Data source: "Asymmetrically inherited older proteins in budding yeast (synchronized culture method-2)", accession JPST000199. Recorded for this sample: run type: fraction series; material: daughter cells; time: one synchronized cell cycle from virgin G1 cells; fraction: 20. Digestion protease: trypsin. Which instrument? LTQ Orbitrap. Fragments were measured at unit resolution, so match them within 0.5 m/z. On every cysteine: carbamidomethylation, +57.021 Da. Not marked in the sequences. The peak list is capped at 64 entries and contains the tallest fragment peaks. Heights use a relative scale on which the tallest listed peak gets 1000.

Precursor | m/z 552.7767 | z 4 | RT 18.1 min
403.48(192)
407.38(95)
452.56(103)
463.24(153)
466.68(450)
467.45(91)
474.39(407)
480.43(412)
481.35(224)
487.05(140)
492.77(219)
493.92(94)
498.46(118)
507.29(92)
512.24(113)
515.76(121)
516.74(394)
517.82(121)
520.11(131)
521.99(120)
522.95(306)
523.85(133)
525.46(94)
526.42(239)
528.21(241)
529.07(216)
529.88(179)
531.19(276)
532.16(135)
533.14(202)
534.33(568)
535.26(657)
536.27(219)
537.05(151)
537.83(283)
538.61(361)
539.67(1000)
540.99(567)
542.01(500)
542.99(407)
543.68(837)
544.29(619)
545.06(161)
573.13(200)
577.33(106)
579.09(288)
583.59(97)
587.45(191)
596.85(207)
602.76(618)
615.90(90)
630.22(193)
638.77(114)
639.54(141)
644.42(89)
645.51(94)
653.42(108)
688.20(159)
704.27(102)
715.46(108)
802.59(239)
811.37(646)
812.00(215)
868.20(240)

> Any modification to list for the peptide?
Modifications to report: none.

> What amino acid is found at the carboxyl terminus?
That is lysine (K).

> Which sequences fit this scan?
HHTAASNNVNTGTTSQIAQQK
Est. probability: 99%

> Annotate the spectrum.
b_16++ 811.37, b_12++ or b_18+++ 602.76, b_9++ 466.68, y_4+ 474.39, b_17++ 868.20, y_5+ 587.45, y_6+ 715.46, b_13++ 653.42

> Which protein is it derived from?
SAGA complex subunit NGG1 (NGG1, P32494), residues 617 to 637.

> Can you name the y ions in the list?
y4, y5 and y6.

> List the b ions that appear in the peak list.
b9, b13, b16 and b17.

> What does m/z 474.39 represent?
The ion at m/z 474.39 is y_4+, corresponding to the last 4 residues (AQQK), charge 1+.